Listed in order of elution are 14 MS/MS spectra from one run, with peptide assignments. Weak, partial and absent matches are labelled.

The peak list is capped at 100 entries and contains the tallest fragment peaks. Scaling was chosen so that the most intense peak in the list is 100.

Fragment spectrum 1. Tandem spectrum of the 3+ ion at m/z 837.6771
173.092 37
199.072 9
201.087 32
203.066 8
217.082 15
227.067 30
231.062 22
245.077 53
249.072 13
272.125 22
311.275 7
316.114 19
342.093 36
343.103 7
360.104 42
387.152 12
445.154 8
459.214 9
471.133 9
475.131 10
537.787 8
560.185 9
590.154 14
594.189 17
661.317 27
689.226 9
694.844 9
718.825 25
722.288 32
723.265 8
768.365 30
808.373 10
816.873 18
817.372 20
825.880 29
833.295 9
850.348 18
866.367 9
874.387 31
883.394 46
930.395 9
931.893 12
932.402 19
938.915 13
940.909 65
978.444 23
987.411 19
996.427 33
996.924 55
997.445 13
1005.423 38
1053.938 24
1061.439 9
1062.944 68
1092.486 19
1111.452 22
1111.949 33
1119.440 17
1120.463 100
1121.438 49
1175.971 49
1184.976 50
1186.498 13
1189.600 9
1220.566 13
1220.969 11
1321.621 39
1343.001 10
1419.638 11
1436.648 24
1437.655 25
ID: AAEDDEDDDVDTK[+114.0429]KQKTDEDD 0.60 or AAEDDEDDDVDTKK[+114.0429]QKTDEDD 0.35
The fragments leave the site open.
Fragment annotation, assuming the first:
mz,ion
173.092,AE-CO internal
199.072,DT-H2O internal
201.087,AE internal
217.082,DT internal
227.067,ED-H2O internal
231.062,y2-H2O
245.077,ED internal
249.072,y2
272.125,b3
316.114,AED internal
360.104,y3-H2O
387.152,b4
445.154,DDDV internal
475.131,y4-H2O
594.189,y5
661.317,y10++
718.825,y11++
722.288,y6
768.365,y12++
816.873,y13-H2O++
817.372,y13-NH3++
825.880,y13++
850.348,y7
874.387,y14-H2O++
883.394,y14++
931.893,y15-H2O++
932.402,y15-NH3++
940.909,y15++
978.444,y8
996.427,y16-H2O++
996.924,y16-NH3++
1005.423,y16++
1053.938,y17-H2O++
1062.944,y17++
1111.452,y18-H2O++
1111.949,y18-NH3++
1120.463,y18++
1175.971,y19-H2O++
1184.976,y19++
1220.566,y9
1321.621,y10
1419.638,y11-NH3
1436.648,y11
1437.655,y11 isotope

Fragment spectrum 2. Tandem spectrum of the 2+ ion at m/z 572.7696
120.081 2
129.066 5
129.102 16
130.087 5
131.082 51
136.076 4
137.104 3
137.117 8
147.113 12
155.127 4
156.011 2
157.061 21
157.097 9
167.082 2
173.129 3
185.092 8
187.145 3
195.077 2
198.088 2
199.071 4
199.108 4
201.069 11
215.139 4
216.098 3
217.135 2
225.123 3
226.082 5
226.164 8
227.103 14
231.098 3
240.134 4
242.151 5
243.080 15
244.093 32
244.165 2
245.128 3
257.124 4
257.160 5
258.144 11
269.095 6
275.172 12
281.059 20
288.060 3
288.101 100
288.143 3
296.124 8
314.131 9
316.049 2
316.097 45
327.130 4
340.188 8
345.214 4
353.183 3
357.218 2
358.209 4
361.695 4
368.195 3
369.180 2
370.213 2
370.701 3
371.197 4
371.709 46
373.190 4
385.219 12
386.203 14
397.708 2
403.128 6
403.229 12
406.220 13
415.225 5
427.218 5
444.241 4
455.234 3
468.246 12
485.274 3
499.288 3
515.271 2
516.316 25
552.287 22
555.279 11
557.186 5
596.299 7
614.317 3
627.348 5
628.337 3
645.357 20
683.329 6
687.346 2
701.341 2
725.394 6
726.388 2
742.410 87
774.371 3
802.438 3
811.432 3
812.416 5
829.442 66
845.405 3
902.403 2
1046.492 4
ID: SC[+125.0477]SPELQQK 0.90
Fragment annotation:
mz,ion
129.102,y1-H2O
130.087,y1-NH3
147.113,y1
157.097,SP-CO internal
167.082,SP-H2O internal
185.092,SP internal
199.108,PE-CO internal
227.103,PE internal
242.151,LQ internal
257.124,QQ internal
257.160,y2-H2O
258.144,y2-NH3
275.172,y2
288.101,a2
316.097,b2
340.188,PEL internal
371.709,y6++
385.219,y3-H2O
386.203,y3-NH3
403.128,b3
403.229,y3
406.220,y7-H2O++
415.225,y7++
427.218,SPEL internal
468.246,PELQ internal
499.288,y4-NH3
516.316,y4
627.348,y5-H2O
645.357,y5
742.410,y6
811.432,y7-H2O
812.416,y7-NH3
829.442,y7

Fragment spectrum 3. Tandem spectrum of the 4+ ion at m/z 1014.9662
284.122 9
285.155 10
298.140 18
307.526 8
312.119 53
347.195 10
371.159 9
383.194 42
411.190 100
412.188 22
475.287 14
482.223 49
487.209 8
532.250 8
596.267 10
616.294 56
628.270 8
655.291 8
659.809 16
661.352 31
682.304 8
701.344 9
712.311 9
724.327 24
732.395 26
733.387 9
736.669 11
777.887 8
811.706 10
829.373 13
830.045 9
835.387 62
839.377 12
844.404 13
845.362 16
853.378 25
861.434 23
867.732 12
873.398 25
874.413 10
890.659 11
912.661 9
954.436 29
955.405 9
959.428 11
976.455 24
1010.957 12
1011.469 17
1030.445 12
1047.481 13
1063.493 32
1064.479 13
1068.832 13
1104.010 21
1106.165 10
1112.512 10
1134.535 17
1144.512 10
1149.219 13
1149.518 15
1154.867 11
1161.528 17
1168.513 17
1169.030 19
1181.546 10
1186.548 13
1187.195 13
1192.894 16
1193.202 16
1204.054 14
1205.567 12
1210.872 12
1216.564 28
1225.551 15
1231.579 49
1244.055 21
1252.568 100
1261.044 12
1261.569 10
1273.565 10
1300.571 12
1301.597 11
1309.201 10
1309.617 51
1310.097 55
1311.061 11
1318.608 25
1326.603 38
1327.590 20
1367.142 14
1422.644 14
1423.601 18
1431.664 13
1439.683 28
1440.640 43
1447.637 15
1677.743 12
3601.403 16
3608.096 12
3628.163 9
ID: [-17.0265]-QAEVANQETKEDLPAENGETK[+114.0429]TEESPASDEAGEKEAK 0.85 or [-17.0265]-QAEVANQETK[+114.0429]EDLPAENGETKTEESPASDEAGEKEAK 0.10
The fragments leave the site open.
Fragment annotation, assuming the first:
mz,ion
284.122,a3
285.155,VAN internal
298.140,PAE internal
312.119,b3
347.195,y3
371.159,PASD internal
383.194,a4
411.190,b4
475.287,y4
482.223,b5
532.250,y10++
596.267,b6
616.294,y12++
655.291,b12-NH3++
659.809,y13++
661.352,y6
724.327,b7
732.395,y7
839.377,y16++
844.404,y8-NH3
853.378,b8
861.434,y8
873.398,y24+++
954.436,b18++
959.428,y9-NH3
976.455,y9
1010.957,y18++
1063.493,y10
1068.832,y29+++
1104.010,y20++
1134.535,y11
1181.546,b21-H2O++
1225.551,y22++
1231.579,y12
1252.568,y23-NH3++
1261.044,y23++
1300.571,y24-H2O++
1301.597,y13-NH3
1318.608,y13
1326.603,b12
1422.644,b13-NH3
1439.683,b13
1447.637,y14
1677.743,y16

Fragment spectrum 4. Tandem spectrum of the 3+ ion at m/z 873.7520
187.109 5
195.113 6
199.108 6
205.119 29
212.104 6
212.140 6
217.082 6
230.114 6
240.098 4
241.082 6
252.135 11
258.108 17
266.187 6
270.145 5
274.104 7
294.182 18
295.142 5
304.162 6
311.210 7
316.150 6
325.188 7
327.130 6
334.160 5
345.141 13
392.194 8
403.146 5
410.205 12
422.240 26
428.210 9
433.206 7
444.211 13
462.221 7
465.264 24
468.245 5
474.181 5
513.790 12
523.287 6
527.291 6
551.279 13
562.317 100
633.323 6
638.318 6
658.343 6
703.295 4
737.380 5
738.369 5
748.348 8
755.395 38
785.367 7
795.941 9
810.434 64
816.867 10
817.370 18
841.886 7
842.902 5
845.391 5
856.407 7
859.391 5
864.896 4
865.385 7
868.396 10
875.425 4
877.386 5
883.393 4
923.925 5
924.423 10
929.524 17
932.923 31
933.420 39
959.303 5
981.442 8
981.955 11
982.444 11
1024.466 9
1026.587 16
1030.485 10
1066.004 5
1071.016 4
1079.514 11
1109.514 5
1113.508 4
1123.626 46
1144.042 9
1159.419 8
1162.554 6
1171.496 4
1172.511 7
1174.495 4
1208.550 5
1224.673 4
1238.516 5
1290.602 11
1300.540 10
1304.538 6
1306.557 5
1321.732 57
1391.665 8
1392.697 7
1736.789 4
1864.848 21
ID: ATGDETGAK[+114.0429]VERADGYEPPVQESV 0.90
Fragment annotation:
mz,ion
187.109,y2-H2O
205.119,y2
212.104,b3-H2O
230.114,b3
274.104,TGD internal
294.182,PPV internal
316.150,y3-H2O
325.188,PVQ internal
327.130,b4-H2O
334.160,y3
345.141,b4
403.146,TGDE internal
422.240,PPVQ internal
444.211,y4-H2O
462.221,y4
474.181,b5
638.318,PPVQES internal
658.343,y6
703.295,b8
737.380,y7-H2O
738.369,y7-NH3
755.395,y7
859.391,b16-H2O++
868.396,b16++
923.925,b17-H2O++
924.423,b17-NH3++
932.923,b17++
933.420,b17++ isotope
981.442,b18++
1030.485,y9-NH3
1079.514,b20++
1290.602,y12
1864.848,b17

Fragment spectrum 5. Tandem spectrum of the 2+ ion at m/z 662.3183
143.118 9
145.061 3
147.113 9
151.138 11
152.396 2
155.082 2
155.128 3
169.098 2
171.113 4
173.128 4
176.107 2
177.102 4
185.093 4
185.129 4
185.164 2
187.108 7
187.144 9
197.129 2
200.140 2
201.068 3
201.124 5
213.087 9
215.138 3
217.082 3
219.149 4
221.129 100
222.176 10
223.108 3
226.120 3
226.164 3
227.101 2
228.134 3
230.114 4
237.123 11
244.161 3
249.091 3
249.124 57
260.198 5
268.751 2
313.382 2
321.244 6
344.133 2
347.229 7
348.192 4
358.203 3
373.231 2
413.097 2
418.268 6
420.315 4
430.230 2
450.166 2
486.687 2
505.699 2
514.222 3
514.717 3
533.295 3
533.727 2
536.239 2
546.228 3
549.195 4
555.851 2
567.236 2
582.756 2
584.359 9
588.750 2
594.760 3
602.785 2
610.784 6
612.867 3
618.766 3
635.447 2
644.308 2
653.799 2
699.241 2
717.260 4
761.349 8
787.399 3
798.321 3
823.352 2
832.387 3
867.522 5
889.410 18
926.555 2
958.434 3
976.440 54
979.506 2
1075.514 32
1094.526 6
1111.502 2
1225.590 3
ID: TFVSGAC[+125.0477]DASIK 0.90
Fragment annotation:
mz,ion
145.061,SG internal
147.113,y1
169.098,VS-H2O internal
173.128,SI-CO internal
187.108,VS internal
201.124,SI internal
221.129,a2
249.124,b2
260.198,y2
347.229,y3
348.192,b3
418.268,y4
533.295,y5
602.785,y11-H2O++
653.799,precursor-NH3++
761.349,y6
832.387,y7
889.410,y8
958.434,y9-H2O
976.440,y9
1075.514,y10

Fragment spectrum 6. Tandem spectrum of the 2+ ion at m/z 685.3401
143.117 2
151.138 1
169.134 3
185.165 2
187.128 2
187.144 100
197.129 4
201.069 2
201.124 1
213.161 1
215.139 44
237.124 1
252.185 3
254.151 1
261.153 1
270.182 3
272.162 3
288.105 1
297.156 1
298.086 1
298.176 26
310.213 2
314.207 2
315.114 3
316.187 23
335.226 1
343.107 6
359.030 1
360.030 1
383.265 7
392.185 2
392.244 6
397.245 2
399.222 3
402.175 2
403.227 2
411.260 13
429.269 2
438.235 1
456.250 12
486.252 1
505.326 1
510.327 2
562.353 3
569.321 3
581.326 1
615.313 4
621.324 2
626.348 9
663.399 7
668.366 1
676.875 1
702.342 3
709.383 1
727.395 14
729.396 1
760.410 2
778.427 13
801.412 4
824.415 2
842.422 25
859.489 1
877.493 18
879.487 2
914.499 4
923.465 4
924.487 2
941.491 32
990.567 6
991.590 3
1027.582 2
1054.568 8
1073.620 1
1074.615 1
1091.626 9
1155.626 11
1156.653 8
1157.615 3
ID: NC[+125.0477]IIVSPDAGGAK 0.90
Fragment annotation:
mz,ion
201.124,y2-NH3
315.114,a2
343.107,b2
403.227,y5
615.313,y7
702.342,y8
801.412,y9
914.499,y10
1027.582,y11

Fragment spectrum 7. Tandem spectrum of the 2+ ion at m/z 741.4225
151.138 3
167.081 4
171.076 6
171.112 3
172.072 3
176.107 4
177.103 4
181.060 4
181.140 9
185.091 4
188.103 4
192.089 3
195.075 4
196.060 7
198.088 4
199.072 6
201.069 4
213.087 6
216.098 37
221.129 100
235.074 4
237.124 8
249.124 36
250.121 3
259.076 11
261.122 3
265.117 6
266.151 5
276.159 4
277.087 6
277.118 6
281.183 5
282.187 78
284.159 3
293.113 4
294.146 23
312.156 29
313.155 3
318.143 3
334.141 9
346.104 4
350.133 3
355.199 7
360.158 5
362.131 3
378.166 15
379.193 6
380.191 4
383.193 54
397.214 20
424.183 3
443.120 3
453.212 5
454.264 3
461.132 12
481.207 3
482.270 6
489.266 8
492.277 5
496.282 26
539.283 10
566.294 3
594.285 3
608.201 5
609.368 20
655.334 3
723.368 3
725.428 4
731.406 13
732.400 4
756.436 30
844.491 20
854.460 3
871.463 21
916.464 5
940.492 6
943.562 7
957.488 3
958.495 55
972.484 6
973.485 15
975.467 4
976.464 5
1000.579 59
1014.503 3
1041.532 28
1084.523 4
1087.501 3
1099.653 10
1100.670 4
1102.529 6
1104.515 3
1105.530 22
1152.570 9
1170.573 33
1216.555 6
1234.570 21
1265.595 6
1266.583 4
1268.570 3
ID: [-17.0265]-QTVAVGVIK[+114.0429]NVEK 0.95 or [-17.0265]-QTVAVGVIKNVEK[+114.0429] 0.05
The fragments leave the site open.
Fragment annotation, assuming the first:
mz,ion
185.091,a2
195.075,b2-H2O
196.060,b2-NH3
213.087,b2
276.159,y2
284.159,a3
294.146,b3-H2O
312.156,b3
355.199,a4
383.193,b4
489.266,y4
492.277,y8-NH3++
539.283,b6
731.406,y5
844.491,y6
943.562,y7
1000.579,y8
1099.653,y9

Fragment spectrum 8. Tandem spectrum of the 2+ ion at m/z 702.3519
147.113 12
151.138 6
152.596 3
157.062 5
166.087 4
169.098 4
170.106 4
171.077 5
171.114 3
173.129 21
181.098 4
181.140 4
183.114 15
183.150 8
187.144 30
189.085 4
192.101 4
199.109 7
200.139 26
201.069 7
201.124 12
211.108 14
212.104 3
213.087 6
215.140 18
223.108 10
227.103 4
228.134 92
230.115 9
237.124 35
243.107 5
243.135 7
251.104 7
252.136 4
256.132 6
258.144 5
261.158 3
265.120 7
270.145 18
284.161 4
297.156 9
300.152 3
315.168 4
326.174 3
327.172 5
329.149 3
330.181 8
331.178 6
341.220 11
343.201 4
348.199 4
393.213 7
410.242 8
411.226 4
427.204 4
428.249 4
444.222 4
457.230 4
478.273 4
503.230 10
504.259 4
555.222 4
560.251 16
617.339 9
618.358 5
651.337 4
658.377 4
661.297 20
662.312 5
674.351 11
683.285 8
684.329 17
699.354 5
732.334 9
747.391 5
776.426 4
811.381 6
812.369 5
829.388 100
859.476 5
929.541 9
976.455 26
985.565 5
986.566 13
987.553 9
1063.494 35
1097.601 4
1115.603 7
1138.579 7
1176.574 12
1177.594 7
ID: LNISFPATGC[+125.0477]QK 0.90
Fragment annotation:
mz,ion
147.113,y1
169.098,PA internal
173.129,IS-CO internal
183.114,IS-H2O internal
200.139,a2
201.124,IS internal
211.108,b2-NH3
212.104,ATG-H2O internal
228.134,b2
230.115,ATG internal
252.136,PAT-H2O internal
258.144,y2-NH3
270.145,PAT internal
297.156,NIS-H2O internal
315.168,NIS internal
341.220,b3
410.242,b4-H2O
411.226,b4-NH3
428.249,b4
503.230,y3
555.222,PATGC[+125.0477] internal
560.251,y4
661.297,y5
683.285,PATGC[+125.0477]Q internal
732.334,y6
811.381,y7-H2O
812.369,y7-NH3
829.388,y7
976.455,y8
1063.494,y9
1176.574,y10

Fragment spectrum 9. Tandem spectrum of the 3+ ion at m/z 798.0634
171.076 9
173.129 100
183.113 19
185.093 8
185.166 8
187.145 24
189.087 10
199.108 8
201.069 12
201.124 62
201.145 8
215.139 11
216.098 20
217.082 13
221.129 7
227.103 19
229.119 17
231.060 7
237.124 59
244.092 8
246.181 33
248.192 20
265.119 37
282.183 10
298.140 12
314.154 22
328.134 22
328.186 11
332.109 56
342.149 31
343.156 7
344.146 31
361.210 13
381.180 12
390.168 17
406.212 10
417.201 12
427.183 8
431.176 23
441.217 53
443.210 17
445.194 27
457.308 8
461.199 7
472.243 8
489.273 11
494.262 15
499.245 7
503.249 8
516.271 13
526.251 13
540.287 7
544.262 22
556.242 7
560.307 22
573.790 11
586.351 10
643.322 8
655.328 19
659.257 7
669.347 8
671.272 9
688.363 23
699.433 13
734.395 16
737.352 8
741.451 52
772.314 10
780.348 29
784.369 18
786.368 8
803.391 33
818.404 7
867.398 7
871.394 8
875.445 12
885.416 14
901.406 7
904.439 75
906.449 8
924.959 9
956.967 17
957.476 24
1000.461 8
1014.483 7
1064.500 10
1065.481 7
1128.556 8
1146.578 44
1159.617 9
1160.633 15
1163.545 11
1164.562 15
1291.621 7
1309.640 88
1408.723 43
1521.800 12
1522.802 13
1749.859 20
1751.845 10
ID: VTDDLVC[+125.0477]LVYK[+114.0429]TDQAQDVK 0.90
Fragment annotation:
mz,ion
173.129,a2
183.113,b2-H2O
189.087,TD-CO internal
201.124,b2
216.098,DQ-CO internal
217.082,TD internal
229.119,DL internal
231.060,DD internal
244.092,DQ internal
246.181,y2
298.140,b3-H2O
314.154,C[+125.0477]L-CO internal
328.134,VC[+125.0477] internal
328.186,DLV internal
332.109,TDD internal
342.149,C[+125.0477]L internal
344.146,DDL internal
361.210,y3
406.212,YK[+114.0429] internal
431.176,b4
441.217,LVC[+125.0477] internal
445.194,TDDL internal
472.243,y4-NH3
489.273,y4
516.271,a5
526.251,b5-H2O
540.287,VC[+125.0477]LV internal
544.262,b5
556.242,DLVC[+125.0477] internal
560.307,y5
573.790,y9++
643.322,b6
655.328,y10++
688.363,y6
786.368,y7-NH3
803.391,y7
871.394,b7
904.439,y8
924.959,y14++
1065.481,b17-NH3++
1128.556,y9-H2O
1146.578,y9
1291.621,y10-H2O
1309.640,y10
1408.723,y11
1521.800,y12
1522.802,y12 isotope
1749.859,y13

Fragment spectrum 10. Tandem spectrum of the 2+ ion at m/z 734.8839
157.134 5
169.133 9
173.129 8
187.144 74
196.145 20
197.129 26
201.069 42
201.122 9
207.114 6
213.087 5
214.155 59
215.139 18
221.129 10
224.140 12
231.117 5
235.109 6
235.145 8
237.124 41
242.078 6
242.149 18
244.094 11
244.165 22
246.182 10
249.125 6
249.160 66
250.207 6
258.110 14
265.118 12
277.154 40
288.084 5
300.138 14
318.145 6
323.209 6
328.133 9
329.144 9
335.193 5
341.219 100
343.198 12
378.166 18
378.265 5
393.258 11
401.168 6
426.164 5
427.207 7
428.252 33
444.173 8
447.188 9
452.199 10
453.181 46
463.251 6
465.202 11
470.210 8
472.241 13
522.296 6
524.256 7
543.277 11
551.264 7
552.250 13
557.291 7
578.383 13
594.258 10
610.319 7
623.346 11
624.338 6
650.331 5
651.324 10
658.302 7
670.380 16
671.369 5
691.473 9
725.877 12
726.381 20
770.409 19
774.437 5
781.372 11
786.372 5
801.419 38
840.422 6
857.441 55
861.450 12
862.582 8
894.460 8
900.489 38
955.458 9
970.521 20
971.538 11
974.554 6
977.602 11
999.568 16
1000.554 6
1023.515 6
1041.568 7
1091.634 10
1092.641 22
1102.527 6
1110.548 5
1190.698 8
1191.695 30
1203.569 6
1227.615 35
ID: QIC[+125.0477]VVMLESPPK 0.90
Fragment annotation:
mz,ion
214.155,a2
224.140,b2-H2O
242.149,b2
244.165,y2
323.209,y3-H2O
341.219,y3
428.252,y4
452.199,b3-H2O
453.181,b3-NH3
470.210,b3
551.264,b4-H2O
552.250,b4-NH3
557.291,y5
650.331,b5-H2O
651.324,b5-NH3
670.380,y6
725.877,precursor-H2O++
726.381,precursor-H2O++ isotope
781.372,b6-H2O
801.419,y7
894.460,b7-H2O
900.489,y8
1227.615,y10
Probable co-eluting peptide: TIQEADQDGDSAISFTEFVK [z=3] - b2 215.139, y2 246.182, b3 343.198, b4 472.241, y4 522.296, b5 543.277, y5 623.346, b6 658.302, y6 770.409, y7 857.441, y8 970.521, y9 1041.568

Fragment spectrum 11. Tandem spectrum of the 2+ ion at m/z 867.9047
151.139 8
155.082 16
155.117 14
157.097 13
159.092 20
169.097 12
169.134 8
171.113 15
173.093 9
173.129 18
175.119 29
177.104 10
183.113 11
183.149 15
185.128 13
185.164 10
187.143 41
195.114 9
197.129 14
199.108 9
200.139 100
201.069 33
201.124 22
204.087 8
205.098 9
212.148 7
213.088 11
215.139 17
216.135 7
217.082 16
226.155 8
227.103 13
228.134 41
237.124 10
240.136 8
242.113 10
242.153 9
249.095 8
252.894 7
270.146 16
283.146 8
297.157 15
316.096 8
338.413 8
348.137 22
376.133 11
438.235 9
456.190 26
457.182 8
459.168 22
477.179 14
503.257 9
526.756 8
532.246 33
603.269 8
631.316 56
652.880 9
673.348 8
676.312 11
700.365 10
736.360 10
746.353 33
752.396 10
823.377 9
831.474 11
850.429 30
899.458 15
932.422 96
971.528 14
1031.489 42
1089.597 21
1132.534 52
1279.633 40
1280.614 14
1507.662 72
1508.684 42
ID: NIC[+125.0477]FTVWDVGGQDR 0.90
Fragment annotation:
mz,ion
157.097,VG internal
159.092,W immonium
173.129,TV-CO internal
175.119,y1
183.113,TV-H2O internal
200.139,a2
201.124,TV internal
228.134,b2
348.137,C[+125.0477]F-CO internal
376.133,C[+125.0477]F internal
456.190,b3
459.168,C[+125.0477]FT-H2O internal
477.179,C[+125.0477]FT internal
532.246,y5
631.316,y6
932.422,y8
1031.489,y9
1132.534,y10
1507.662,y12

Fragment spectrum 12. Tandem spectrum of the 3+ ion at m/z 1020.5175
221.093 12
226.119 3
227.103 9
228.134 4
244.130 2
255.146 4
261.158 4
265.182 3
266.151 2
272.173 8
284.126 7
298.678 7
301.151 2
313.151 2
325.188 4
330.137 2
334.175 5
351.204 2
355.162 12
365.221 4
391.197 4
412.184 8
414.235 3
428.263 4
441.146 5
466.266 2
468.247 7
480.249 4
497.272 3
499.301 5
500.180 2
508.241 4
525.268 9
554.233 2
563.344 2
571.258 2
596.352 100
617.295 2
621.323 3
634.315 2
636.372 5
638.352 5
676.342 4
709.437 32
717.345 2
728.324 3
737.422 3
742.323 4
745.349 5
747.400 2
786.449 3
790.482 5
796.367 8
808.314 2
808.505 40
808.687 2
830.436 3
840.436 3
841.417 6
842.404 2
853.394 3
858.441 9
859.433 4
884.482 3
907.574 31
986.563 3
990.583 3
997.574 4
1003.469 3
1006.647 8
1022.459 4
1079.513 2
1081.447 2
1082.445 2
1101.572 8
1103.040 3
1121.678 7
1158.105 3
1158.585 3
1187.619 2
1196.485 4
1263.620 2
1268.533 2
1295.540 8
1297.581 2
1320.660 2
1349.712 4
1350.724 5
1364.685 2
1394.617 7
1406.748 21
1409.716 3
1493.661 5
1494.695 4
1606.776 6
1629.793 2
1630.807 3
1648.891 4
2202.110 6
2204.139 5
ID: GYLGPEQLPDC[+125.0477]LK[+114.0429]GC[+125.0477]DVVVIPAGVPR 0.90
Fragment annotation:
mz,ion
221.093,b2
226.119,PAG internal
227.103,PE internal
228.134,AGV internal
255.146,y2-NH3
272.173,y2
284.126,GPE internal
298.678,y6++
325.188,PAGV internal
334.175,b3
355.162,PEQ internal
391.197,b4
412.184,GPEQ internal
428.263,y4
441.146,PDC[+125.0477] internal
468.247,PEQL internal
499.301,y5
500.180,GC[+125.0477]DV internal
554.233,LPDC[+125.0477] internal
596.352,y6
617.295,b6
709.437,y7
728.324,b7-NH3
745.349,b7
796.367,PDC[+125.0477]LK[+114.0429] internal
808.505,y8
840.436,b8-H2O
841.417,b8-NH3
853.394,PDC[+125.0477]LK[+114.0429]G internal
858.441,b8
907.574,y9
1006.647,y10
1101.572,y18++
1121.678,y11
1158.105,y19++
1349.712,y12
1350.724,y12 isotope
1394.617,b12-NH3
1406.748,y13
1648.891,y14
2202.110,y18

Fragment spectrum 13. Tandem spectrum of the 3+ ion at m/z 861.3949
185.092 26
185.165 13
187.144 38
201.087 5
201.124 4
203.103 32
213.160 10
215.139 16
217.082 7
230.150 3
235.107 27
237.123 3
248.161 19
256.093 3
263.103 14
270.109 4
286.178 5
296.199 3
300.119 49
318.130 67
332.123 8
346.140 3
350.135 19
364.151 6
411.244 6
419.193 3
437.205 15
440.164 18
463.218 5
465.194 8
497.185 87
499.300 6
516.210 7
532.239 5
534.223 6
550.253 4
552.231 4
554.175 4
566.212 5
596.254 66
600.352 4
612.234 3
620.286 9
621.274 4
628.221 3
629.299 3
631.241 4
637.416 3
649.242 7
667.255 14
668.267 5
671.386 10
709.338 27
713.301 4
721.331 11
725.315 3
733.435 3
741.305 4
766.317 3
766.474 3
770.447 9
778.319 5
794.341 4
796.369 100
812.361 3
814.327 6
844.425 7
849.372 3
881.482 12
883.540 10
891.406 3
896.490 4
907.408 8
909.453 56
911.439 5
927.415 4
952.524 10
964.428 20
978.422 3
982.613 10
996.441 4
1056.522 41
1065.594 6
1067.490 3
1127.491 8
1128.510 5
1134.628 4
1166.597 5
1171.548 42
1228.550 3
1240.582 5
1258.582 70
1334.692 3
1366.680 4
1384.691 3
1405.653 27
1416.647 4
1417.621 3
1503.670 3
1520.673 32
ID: LVTSPC[+125.0477]C[+125.0477]IVTSTYGWTANMER 0.90
Fragment annotation:
mz,ion
185.165,a2
213.160,b2
296.199,b3-H2O
620.286,y5
721.331,y6
907.408,y7
964.428,y8
1067.490,b8
1127.491,y9
1228.550,y10
1416.647,y12

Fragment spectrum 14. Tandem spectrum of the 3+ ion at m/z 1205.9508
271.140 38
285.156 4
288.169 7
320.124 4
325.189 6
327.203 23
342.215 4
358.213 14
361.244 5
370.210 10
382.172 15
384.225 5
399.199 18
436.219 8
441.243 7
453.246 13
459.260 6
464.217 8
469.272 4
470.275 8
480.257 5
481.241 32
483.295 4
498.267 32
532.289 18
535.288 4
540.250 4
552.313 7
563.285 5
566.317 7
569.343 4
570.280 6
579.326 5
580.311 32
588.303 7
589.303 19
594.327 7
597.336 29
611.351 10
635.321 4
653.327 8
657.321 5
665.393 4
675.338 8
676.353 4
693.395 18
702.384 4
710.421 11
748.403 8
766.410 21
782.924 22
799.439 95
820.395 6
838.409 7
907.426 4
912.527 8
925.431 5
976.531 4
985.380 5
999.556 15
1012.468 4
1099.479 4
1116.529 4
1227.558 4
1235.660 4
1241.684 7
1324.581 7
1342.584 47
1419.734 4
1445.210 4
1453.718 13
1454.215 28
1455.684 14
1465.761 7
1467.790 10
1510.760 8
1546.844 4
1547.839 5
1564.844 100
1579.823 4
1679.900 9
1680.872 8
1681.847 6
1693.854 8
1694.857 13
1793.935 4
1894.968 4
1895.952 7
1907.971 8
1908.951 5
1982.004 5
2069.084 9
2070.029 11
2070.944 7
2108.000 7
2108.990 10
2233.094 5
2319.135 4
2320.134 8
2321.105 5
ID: GNVQVVIPFLTESYSSSQDPPEK[+114.0429]SIPIC[+125.0477]TLK 0.90
Fragment annotation:
mz,ion
271.140,b3
327.203,VQV internal
358.213,IPF internal
361.244,y3
382.172,b4-NH3
399.199,b4
441.243,NVQV internal
459.260,PFLT internal
470.275,a5
480.257,b5-H2O
481.241,b5-NH3
498.267,b5
540.250,PIC[+125.0477]T internal
569.343,a6
579.326,b6-H2O
580.311,b6-NH3
588.303,PFLTE internal
589.303,y4
597.336,b6
653.327,PPEK[+114.0429]S internal
675.338,PFLTES internal
693.395,b7-NH3
702.384,y5
710.421,b7
766.410,PPEK[+114.0429]SI internal
782.924,y12++
799.439,y6
912.527,y7
999.556,y8
1241.684,y9
1445.210,y24-NH3++
1453.718,y24++
1454.215,y24++ isotope
1467.790,y11
1546.844,y12-H2O
1547.839,y12-H2O isotope
1564.844,y12
1894.968,y15
1982.004,y16
2319.135,y19
2320.134,y19 isotope

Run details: Sample: Homo sapiens. Experimental condition: strain: HAP1; material: cells; dose: 5 µM; time: 4 hours; extract: diGly (ubiquitin remnant) peptide enrichment. Digestion was done with trypsin. Acquired on Q Exactive Plus with HCD.